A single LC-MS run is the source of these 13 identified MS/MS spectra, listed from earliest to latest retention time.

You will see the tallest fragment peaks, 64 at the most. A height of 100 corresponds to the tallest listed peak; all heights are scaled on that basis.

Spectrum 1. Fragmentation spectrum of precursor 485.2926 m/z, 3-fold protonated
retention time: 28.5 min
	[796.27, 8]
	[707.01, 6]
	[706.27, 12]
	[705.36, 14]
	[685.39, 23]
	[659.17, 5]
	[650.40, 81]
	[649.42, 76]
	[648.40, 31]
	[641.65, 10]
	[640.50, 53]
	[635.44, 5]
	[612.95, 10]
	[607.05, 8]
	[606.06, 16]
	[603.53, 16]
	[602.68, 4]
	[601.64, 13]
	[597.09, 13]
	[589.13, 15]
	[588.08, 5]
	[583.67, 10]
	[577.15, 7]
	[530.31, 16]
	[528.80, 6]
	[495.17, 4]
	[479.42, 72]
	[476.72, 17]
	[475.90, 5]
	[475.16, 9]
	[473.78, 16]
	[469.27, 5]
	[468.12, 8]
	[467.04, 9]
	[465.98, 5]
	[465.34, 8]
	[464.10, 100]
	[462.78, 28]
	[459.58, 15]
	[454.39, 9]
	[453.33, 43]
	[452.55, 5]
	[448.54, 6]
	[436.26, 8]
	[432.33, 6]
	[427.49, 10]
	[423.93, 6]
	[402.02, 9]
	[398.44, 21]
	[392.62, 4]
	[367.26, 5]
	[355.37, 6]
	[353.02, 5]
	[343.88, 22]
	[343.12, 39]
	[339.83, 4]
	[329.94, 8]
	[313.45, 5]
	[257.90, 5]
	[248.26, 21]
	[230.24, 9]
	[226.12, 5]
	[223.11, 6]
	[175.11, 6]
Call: (tmt)-AK(tmt)HEQLNR
Certainty: 99%
Assignments: 175.11 y1; 329.94 b2^2+ or y5^2+; 402.02 y3; 427.49 b7^3+; 462.78 b4^2+; 479.42 p-H2O^3+; 530.31 y4; 583.67 b6^2+; 640.50 b7^2+; 796.27 y6

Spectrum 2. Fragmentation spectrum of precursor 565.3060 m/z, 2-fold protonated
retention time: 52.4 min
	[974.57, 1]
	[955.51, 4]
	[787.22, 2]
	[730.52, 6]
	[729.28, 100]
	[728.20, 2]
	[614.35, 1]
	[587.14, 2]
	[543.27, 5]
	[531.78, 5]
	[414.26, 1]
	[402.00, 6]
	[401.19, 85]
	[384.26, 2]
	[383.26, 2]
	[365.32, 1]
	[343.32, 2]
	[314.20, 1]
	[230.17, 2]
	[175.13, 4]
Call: (tmt)-LAEADPER
Certainty: 99%
Assignments: 175.13 y1; 343.32 b1; 383.26 y3-H2O; 401.19 y3; 402.00 y3 M+1; 414.26 b2; 543.27 b3; 587.14 y5; 614.35 b4; 729.28 b5; 955.51 b7

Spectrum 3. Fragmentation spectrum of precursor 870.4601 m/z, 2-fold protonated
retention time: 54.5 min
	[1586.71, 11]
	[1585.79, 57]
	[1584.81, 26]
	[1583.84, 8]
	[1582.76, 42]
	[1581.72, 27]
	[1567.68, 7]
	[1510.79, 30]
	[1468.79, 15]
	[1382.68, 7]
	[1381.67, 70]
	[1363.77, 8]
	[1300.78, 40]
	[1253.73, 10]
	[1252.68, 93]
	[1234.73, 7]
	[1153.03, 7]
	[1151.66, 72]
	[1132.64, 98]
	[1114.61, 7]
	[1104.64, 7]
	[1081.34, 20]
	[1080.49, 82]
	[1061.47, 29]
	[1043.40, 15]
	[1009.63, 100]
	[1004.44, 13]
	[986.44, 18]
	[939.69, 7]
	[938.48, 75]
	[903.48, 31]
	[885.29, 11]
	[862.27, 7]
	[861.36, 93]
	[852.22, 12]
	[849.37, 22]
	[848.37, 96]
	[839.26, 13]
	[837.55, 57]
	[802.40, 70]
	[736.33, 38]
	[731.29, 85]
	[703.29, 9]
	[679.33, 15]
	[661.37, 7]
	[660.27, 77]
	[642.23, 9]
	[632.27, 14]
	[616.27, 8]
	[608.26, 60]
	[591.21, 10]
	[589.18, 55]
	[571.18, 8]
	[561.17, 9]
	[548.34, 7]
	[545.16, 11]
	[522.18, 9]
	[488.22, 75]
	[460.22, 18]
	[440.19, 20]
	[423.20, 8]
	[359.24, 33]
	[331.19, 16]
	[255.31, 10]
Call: (tmt)-EETAAATTGAPAPAPR
Certainty: 99%
Assignments: 331.19 a1; 359.24 b1; 423.20 y4-NH3; 440.19 y4; 460.22 a2; 488.22 b2; 561.17 a3; 571.18 b3-H2O; 589.18 b3; 591.21 y6-NH3; 608.26 y6; 632.27 a4; 642.23 b4-H2O; 660.27 b4; 679.33 y7; 703.29 a5; 731.29 b5; 736.33 y8; 802.40 b6; 837.55 y9; 861.36 p-H2O^2+; 885.29 b7-H2O; 903.48 b7; 938.48 y10; 986.44 b8-H2O; 1004.44 b8; 1009.63 y11; 1043.40 b9-H2O; 1061.47 b9; 1080.49 y12; 1081.34 y12 M+1; 1104.64 a10; 1114.61 b10-H2O; 1132.64 b10; 1151.66 y13; 1234.73 y14-H2O; 1252.68 y14; 1253.73 y14 M+1; 1300.78 b12; 1363.77 y15-H2O; 1381.67 y15; 1382.68 y15 M+1; 1468.79 b14

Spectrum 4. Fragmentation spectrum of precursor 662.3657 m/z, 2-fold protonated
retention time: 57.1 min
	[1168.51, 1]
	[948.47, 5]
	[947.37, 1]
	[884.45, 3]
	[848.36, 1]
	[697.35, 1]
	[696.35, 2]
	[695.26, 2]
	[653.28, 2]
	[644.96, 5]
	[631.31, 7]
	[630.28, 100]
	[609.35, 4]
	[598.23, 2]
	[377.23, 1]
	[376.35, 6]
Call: (tmt)-M(ox)VEEVDK(tmt)
Certainty: 90%
Assignments: 376.35 y1; 653.28 p-H2O^2+; 948.47 b6

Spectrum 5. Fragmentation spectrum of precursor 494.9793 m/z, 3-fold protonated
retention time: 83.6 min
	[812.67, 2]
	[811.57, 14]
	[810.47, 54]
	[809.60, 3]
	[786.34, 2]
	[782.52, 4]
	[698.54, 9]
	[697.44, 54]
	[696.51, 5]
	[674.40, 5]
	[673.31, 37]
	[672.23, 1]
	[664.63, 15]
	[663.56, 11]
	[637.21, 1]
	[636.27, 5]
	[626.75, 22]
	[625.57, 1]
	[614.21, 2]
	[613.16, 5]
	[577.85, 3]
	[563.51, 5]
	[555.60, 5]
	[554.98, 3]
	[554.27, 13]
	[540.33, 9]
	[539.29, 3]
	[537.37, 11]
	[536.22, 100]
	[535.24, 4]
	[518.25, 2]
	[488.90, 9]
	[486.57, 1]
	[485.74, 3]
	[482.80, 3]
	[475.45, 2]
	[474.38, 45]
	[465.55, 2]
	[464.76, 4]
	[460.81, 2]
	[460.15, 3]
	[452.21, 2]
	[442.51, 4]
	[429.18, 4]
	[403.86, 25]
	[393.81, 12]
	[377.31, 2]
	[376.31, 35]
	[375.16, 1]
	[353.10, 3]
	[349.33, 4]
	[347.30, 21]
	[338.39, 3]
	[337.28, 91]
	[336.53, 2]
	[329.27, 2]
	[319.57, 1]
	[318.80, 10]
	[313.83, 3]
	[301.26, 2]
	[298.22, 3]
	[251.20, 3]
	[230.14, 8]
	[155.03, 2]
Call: (tmt)-VLIAAIHC(cam)K(tmt)
Certainty: 99%
Assignments: 313.83 b4^2+; 329.27 b1; 337.28 y3^2+; 349.33 b5^2+; 376.31 y1; 377.31 y1 M+1; 393.81 y4^2+; 429.18 y5^2+; 464.76 y6^2+; 474.38 b7^2+; 488.90 p-H2O^3+; 536.22 y2; 554.27 b8^2+; 577.85 y8^2+; 673.31 y3; 674.40 y3 M+1; 697.44 b5; 698.54 b5 M+1; 810.47 b6; 811.57 b6 M+1

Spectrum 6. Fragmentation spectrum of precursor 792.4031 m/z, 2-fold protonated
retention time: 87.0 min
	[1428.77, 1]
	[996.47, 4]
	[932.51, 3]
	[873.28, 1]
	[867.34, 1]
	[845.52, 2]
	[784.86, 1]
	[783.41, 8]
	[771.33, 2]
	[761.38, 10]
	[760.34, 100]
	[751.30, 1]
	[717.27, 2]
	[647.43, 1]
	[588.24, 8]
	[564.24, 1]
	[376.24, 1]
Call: (tmt)-GWDEGVM(ox)GMK(tmt)
Certainty: 85%
Other contenders: (tmt)-GWDEGVMGM(ox)K(tmt) (5%)
Assignments (top candidate): 376.24 y1; 564.24 y3; 588.24 b3; 717.27 b4; 783.41 p-H2O^2+; 873.28 b6; 996.47 y7

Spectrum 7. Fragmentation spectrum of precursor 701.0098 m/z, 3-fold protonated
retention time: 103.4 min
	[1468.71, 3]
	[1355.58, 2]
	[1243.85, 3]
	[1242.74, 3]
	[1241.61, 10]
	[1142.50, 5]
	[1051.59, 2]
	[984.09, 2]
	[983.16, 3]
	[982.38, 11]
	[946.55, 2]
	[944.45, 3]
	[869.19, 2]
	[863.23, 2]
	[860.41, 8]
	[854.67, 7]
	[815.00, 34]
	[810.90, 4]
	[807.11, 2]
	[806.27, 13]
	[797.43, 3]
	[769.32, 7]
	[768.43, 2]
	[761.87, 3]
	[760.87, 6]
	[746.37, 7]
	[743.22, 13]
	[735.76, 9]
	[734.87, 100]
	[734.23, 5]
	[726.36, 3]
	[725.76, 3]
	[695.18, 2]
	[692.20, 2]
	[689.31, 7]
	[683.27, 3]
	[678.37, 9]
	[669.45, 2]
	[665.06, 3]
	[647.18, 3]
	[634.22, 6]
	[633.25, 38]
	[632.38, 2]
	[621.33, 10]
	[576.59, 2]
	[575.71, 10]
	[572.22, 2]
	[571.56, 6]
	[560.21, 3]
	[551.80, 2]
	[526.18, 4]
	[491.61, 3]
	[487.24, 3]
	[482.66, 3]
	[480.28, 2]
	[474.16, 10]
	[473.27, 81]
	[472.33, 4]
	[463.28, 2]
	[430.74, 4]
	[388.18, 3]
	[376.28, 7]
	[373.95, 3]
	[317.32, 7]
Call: (tmt)-C(cam)MSC(cam)TLC(cam)VNLC(cam)PK(tmt)
Certainty: 99%
Assignments: 317.32 y3^2+; 376.28 y1; 430.74 y5^2+; 473.27 y2; 474.16 y2 M+1; 480.28 y6^2+; 482.66 b6-H2O^2+; 491.61 b6^2+; 560.21 y7^2+; 621.33 b8^2+; 633.25 y3; 634.22 y3 M+1; 678.37 b9^2+; 725.76 b10-H2O^2+; 734.87 b10^2+; 746.37 y4; 806.27 b11-H2O^2+ or b11-NH3^2+; 815.00 b11^2+; 860.41 y5; 982.38 b6; 1142.50 b7; 1241.61 b8; 1242.74 b8 M+1; 1355.58 b9; 1468.71 b10

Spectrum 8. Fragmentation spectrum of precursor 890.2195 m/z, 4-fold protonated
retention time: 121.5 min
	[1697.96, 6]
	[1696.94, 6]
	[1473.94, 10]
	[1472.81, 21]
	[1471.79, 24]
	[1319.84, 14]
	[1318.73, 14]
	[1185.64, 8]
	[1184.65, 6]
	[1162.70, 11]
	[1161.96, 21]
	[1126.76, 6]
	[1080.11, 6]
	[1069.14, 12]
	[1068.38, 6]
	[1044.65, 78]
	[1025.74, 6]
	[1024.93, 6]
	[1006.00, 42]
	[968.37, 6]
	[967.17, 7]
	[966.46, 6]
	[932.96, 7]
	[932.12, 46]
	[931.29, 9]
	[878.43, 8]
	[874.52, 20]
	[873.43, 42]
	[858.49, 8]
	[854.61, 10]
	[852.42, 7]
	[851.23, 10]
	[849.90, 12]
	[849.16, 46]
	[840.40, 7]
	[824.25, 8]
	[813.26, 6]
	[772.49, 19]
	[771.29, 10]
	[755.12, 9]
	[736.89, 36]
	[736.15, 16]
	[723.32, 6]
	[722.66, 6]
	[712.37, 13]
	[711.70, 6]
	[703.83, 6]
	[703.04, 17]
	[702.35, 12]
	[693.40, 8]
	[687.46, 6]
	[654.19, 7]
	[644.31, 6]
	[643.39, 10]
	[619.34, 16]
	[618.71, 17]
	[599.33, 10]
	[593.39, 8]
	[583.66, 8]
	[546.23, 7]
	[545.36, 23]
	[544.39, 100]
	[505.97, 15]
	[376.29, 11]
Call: (tmt)-AEEGTGVPTLSEAPGAPAALSDAPEPAAGAVPAK(tmt)
Certainty: 90%
Assignments: 376.29 y1; 505.97 y9^2+; 544.39 y3; 545.36 y3 M+1; 619.34 y11^2+; 643.39 y4; 712.37 y13^2+; 771.29 y6; 849.16 b16^2+; 873.43 b7; 874.52 b7 M+1; 931.29 y18^2+; 967.17 y19^2+; 1024.93 b20^2+; 1161.96 b23^2+; 1184.65 b10; 1471.79 b13 or y30^2+; 1696.94 b16; 1697.96 b16 M+1

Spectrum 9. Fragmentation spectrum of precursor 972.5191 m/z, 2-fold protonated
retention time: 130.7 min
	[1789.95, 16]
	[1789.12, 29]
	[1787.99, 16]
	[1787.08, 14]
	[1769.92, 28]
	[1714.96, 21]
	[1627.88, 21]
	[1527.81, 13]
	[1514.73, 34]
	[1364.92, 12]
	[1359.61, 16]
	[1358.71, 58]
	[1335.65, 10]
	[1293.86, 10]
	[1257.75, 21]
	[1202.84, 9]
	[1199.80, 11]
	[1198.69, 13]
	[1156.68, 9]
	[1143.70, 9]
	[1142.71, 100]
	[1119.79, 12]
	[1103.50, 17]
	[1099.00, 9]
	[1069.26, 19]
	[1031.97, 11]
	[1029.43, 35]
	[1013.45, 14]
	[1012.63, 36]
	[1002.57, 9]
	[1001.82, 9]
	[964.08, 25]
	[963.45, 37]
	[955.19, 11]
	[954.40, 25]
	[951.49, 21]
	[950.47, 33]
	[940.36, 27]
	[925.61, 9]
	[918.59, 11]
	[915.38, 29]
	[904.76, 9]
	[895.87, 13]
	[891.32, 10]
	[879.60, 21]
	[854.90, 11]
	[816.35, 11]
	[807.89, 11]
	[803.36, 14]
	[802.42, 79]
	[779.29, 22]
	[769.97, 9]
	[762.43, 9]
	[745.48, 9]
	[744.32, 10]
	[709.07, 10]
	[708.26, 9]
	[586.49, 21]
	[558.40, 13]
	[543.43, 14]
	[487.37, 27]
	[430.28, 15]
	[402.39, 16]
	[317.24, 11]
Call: (tmt)-SLGVTDLSTFNYLER
Certainty: 99%
Assignments: 317.24 b1; 402.39 a2; 430.28 b2; 487.37 b3; 558.40 a4; 586.49 b4; 802.42 b6; 803.36 b6 M+1; 915.38 b7; 963.45 p-H2O^2+; 1002.57 b8; 1029.43 y8; 1103.50 b9; 1142.71 y9; 1143.70 y9 M+1; 1257.75 y10; 1358.71 y11; 1359.61 y11 M+1; 1364.92 b11; 1514.73 y13; 1527.81 b12; 1627.88 y14; 1769.92 b14

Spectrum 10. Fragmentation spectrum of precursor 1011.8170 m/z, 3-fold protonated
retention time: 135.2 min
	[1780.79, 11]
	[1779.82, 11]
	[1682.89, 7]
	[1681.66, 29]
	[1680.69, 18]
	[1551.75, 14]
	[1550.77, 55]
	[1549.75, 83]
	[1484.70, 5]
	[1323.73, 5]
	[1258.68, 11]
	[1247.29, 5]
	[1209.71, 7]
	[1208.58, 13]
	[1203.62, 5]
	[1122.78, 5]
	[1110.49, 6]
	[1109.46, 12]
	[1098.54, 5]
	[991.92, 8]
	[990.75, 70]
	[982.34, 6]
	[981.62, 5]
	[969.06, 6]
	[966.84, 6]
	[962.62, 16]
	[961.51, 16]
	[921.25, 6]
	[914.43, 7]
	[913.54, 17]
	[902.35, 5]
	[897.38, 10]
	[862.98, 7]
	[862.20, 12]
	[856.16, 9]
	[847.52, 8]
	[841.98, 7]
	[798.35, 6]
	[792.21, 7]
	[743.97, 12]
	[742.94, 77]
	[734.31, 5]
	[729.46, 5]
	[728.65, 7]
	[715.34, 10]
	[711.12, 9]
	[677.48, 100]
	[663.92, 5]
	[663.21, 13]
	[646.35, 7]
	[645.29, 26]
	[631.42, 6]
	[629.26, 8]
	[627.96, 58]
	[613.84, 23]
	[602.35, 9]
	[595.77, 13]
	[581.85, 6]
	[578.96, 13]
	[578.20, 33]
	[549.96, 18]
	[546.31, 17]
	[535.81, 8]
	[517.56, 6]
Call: (tmt)-GWELM(ox)VHGVVMPEDVTSEYSGYFR
Certainty: 99%
Assignments: 549.96 b7^2+; 578.20 b8^2+; 602.35 b3; 627.96 b9^2+; 629.26 y5; 677.48 b10^2+; 715.34 b4; 742.94 b11^2+; 856.16 b13^2+; 913.54 b14^2+; 961.51 b6; 1098.54 b7; 1109.46 y9; 1110.49 y9 M+1; 1208.58 y10; 1209.71 y10 M+1; 1484.70 b11; 1549.75 y13; 1550.77 y13 M+1; 1680.69 y14; 1779.82 y15; 1780.79 y15 M+1

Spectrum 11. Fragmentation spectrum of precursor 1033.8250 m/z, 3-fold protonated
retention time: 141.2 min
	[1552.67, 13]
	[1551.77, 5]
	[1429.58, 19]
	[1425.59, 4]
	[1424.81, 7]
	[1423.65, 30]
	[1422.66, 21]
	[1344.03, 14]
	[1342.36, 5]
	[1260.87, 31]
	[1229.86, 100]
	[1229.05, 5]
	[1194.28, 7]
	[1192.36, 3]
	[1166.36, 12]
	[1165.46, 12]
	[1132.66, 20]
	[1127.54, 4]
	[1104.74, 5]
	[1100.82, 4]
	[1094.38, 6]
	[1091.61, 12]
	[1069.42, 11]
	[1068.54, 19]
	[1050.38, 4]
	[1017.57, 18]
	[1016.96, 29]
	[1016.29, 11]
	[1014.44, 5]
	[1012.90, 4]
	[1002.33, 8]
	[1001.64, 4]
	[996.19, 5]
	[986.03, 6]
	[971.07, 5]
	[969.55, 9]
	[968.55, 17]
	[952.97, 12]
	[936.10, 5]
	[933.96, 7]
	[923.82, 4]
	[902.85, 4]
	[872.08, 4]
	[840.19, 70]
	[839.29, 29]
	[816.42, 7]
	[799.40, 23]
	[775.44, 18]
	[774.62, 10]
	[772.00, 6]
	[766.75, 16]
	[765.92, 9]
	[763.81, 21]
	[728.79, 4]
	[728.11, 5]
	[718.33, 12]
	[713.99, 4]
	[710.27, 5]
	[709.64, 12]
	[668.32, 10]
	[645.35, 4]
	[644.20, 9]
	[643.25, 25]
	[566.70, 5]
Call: (tmt)-C(cam)PYFTHWLTLEPEQPAEGAPMGGGPQ
Certainty: 90%
Assignments: 643.25 y7; 644.20 y7 M+1; 668.32 b8^2+; 718.33 b9^2+; 839.29 b11^2+; 1016.96 b14^2+; 1017.57 b6-H2O; 1068.54 y12; 1069.42 y12 M+1; 1091.61 b16-H2O^2+; 1100.82 b16^2+; 1165.46 b17^2+; 1229.05 b19^2+; 1422.66 y15; 1551.77 y16

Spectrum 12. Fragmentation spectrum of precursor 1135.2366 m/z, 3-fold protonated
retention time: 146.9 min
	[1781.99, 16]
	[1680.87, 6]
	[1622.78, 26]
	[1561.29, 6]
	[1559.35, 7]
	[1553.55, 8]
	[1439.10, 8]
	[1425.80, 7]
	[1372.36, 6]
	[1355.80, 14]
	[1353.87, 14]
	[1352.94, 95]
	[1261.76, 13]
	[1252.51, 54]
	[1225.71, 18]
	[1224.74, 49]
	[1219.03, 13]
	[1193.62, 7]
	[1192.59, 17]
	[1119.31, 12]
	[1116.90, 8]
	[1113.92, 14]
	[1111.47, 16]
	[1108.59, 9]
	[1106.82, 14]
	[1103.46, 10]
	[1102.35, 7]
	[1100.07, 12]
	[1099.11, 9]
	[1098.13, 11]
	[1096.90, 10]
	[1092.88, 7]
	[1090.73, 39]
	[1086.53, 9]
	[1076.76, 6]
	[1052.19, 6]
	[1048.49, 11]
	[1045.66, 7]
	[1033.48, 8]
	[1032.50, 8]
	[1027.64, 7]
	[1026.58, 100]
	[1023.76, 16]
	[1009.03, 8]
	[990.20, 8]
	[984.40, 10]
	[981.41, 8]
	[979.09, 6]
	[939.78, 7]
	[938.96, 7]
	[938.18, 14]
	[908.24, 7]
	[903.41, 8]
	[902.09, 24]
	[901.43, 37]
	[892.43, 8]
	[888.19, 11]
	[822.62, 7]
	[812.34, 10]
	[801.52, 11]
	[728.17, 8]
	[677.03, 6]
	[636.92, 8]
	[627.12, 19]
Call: (tmt)-DGVGEDVPLIQPAC(cam)TPGLYGYDETPEIIR
Certainty: 90%
Assignments: 812.34 y14^2+; 901.43 b7; 1026.58 y18^2+; 1090.73 y19^2+; 1106.82 b19^2+; 1111.47 b9; 1192.59 y10; 1193.62 y10 M+1; 1224.74 b10; 1225.71 b10 M+1; 1252.51 y22^2+; 1352.94 b11; 1353.87 b11 M+1; 1355.80 y11; 1622.78 y14; 1680.87 b14; 1781.99 b15

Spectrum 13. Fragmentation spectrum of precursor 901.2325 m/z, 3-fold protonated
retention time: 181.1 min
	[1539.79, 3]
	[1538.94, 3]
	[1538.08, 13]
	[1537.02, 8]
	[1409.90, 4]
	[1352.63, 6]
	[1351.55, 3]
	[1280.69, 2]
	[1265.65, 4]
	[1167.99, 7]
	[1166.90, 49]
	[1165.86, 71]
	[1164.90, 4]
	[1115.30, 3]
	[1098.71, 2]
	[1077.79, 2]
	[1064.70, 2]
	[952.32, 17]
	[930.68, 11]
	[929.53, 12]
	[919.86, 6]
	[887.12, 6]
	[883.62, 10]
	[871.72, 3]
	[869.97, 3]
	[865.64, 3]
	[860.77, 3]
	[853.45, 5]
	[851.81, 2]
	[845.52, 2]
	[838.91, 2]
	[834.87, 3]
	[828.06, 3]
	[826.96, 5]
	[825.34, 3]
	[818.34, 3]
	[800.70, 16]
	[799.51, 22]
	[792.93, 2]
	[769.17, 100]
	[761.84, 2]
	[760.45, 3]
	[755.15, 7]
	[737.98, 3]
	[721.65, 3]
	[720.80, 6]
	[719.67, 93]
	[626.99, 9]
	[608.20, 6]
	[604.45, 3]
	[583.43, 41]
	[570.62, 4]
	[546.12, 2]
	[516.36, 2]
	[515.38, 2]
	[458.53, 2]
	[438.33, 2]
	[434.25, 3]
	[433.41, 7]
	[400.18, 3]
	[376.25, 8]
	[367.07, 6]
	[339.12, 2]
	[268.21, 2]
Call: (tmt)-TLAPAFVPLLNAVPAVVPVNLK(tmt)
Certainty: 90%
Assignments: 376.25 y1; 515.38 b3; 583.43 y9^2+; 626.99 b10^2+; 719.67 b12^2+; 769.17 b13^2+; 799.51 y5; 887.12 y15^2+; 929.53 b7; 952.32 b17^2+; 1165.86 y9; 1166.90 y9 M+1; 1537.02 b13

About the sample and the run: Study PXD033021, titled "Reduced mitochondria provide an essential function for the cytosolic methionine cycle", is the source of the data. The sample comes from Paratrimastix pyriformis. Recorded for this sample: material: cells; tmt channels: differential centrifugation subcellular fractions (LOPIT). Proteins were digested with trypsin. Recorded with CID fragmentation (instrument: Orbitrap Fusion). Expect fragment mass errors of up to 0.5 m/z.